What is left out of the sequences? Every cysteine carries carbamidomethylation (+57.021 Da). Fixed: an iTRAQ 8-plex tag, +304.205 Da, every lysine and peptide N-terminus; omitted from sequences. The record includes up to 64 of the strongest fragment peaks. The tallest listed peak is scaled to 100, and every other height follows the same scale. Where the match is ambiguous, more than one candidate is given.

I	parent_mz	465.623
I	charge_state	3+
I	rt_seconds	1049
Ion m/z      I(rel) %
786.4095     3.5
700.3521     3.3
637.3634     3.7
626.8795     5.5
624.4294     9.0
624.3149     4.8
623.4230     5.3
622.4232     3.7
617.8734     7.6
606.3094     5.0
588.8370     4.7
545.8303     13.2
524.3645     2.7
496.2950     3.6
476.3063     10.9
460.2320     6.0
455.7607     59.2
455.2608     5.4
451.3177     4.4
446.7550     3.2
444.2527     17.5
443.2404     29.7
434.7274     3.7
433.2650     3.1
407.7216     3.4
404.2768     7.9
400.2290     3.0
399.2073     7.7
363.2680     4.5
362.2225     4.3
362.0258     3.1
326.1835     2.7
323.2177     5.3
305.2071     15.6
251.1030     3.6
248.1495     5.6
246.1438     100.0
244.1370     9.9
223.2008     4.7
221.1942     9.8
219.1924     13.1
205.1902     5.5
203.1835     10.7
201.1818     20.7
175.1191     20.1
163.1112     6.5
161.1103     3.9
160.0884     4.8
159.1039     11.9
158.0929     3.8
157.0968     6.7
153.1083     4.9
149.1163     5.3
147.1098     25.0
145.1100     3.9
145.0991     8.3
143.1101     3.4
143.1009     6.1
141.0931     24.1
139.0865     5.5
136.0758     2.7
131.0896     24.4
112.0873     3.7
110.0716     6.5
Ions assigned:
175.1191  y1 +R
444.2527  y4 +TPA
496.2950  y6++ +KD
404.2768  b1 +V
476.3063  b3++ +KD
158.0929  y1-NH3
326.1835  y3-NH3
112.0873  R-NH3 immonium
Peptide: VKDTPAR
Conf.: very likely
PTMs: only the fixed ones; Monoisotopic mass: 1393.8503 Da; Share of listed intensity explained: 11%; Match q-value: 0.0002; Precursor neutral mass: 1393.847 Da; Order not fixed by the main ion series: K2-D3, T4-A6

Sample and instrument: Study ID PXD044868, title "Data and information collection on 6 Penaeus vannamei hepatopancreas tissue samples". Source species: Penaeus vannamei. Recorded for this sample: material: hepatopancreas; treatment: white spot syndrome virus infection; time: 12 h post infection. The sample was digested using trypsin. The instrument was Q Exactive HF.